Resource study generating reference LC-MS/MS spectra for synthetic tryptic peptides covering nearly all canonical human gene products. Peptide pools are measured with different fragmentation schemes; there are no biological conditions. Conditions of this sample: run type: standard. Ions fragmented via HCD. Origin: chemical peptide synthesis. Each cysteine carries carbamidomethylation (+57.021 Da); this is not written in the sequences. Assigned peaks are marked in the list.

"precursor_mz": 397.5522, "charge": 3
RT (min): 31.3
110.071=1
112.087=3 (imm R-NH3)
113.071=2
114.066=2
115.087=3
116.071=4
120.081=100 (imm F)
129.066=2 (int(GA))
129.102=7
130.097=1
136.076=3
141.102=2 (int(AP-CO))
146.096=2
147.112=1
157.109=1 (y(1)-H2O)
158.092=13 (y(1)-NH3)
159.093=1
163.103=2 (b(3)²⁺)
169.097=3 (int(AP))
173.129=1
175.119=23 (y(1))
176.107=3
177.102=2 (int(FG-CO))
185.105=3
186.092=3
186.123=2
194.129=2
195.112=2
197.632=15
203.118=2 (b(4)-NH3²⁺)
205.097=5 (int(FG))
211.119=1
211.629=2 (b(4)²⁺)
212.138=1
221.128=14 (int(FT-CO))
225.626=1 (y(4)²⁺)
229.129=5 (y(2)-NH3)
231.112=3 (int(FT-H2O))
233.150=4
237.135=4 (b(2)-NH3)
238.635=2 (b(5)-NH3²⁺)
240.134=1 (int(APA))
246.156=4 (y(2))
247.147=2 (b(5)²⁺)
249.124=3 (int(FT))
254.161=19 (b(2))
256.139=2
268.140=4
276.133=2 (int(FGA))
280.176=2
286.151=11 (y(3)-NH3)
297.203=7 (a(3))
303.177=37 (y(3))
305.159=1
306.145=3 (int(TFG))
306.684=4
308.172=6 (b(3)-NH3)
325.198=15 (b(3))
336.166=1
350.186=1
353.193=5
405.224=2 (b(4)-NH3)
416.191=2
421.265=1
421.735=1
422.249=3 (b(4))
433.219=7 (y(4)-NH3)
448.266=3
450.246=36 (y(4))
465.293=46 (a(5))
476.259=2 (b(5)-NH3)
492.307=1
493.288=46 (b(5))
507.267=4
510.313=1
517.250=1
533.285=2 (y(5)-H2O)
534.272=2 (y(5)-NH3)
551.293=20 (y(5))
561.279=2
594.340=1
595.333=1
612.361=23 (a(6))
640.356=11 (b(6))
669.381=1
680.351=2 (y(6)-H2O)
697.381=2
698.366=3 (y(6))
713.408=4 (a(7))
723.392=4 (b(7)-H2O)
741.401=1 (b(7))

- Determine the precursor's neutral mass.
  Multiplying (m/z − 1.00728) by 3 gives a neutral mass of 1189.635 Da.

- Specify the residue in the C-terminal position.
  Arginine, symbol R.

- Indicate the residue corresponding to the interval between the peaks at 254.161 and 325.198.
  Delta = 71.037; match: alanine (A) (residue mass 71.037).

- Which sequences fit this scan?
  PRAPAFTFGAR (confidence 0.99)

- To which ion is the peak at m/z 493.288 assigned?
  m/z 493.288 is identified as b(5), representing the first 5 residues (PRAPA), charge 1+.